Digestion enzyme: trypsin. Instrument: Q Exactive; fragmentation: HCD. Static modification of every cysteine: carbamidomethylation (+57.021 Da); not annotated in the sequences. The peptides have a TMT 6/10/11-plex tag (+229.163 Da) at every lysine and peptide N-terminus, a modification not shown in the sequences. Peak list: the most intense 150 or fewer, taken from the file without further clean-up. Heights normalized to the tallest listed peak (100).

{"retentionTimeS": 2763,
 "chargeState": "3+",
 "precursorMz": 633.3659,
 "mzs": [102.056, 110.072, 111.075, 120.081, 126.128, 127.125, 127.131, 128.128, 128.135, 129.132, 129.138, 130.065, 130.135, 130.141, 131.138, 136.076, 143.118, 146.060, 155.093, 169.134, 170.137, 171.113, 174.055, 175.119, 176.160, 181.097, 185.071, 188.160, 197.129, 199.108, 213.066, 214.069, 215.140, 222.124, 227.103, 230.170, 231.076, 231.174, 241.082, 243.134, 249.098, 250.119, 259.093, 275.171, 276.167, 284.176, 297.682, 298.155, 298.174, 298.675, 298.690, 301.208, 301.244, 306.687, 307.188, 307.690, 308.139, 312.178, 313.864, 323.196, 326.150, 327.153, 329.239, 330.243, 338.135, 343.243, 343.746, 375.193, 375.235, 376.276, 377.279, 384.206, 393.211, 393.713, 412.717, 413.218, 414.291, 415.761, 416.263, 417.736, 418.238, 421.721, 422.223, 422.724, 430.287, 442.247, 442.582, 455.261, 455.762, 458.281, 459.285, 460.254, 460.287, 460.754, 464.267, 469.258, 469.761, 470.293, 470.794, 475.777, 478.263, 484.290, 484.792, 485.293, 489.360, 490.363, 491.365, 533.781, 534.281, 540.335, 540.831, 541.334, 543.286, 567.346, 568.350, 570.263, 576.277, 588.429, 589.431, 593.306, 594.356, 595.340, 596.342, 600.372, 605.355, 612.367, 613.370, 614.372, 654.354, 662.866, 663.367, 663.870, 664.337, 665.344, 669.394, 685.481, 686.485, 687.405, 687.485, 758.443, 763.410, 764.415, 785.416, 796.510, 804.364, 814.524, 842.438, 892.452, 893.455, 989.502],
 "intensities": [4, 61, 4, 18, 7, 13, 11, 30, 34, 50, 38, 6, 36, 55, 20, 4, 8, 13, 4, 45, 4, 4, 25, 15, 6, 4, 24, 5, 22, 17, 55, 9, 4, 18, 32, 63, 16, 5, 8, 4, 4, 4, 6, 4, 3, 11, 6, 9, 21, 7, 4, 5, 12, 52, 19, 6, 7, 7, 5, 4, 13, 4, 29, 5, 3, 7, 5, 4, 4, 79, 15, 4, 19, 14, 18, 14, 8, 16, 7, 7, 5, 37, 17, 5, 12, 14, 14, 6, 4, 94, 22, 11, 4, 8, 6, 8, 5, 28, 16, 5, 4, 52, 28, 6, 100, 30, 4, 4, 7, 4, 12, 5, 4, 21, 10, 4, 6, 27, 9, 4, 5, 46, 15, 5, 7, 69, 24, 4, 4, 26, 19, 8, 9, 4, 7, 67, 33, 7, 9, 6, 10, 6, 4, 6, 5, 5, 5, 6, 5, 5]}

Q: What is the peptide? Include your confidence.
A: {"VEHW(kyn)GLEEPVLK": 0.90}

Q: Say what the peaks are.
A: 102.056 Imm-E, 110.072 Imm-H, 111.075 Imm-H isotope, 126.128 reporter, 127.125 reporter, 127.131 reporter, 128.128 reporter, 128.135 reporter, 129.132 reporter, 129.138 reporter, 130.135 reporter, 130.141 reporter, 131.138 reporter, 143.118 GL-CO internal, 169.134 PV-CO internal, 170.137 PV-CO internal isotope, 171.113 GL internal, 197.129 PV internal, 199.108 EP-CO internal, 215.140 LE-CO internal, 227.103 EP internal, 230.170 tag ion, 231.174 tag ion isotope, 241.082 EE-H2O internal, 243.134 LE internal, 259.093 EE internal, 298.174 b3 2+, 298.675 b3 2+ isotope, 301.244 a1, 329.239 b1, 330.243 b1 isotope, 343.243 y4 2+, 343.746 y4 2+ isotope, 376.276 y1, 377.279 y1 isotope, 384.206 b4-H2O 2+, 393.211 b4 2+, 393.713 b4 2+ isotope, 412.717 b5-H2O 2+, 413.218 b5-H2O 2+ isotope, 421.721 b5 2+, 422.223 b5 2+ isotope, 422.724 b5 2+ 2nd isotope, 430.287 a2, 458.281 b2, 459.285 b2 isotope, 460.287 b2 2nd isotope, 469.258 b6-H2O 2+, 469.761 b6-H2O 2+ isotope, 478.263 b6 2+, 489.360 y2, 490.363 y2 isotope, 491.365 y2 2nd isotope, 533.781 b7-H2O 2+, 567.346 a3, 568.350 a3 isotope, 588.429 y3, 589.431 y3 isotope, 595.340 b3, 596.342 b3 isotope, 685.481 y4, 686.485 y4 isotope, 687.485 y4 2nd isotope, 785.416 b4, 796.510 y5-H2O, 814.524 y5, 842.438 b5

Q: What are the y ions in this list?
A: y1, y2, y3, y4 and y5.

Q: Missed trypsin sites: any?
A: None present.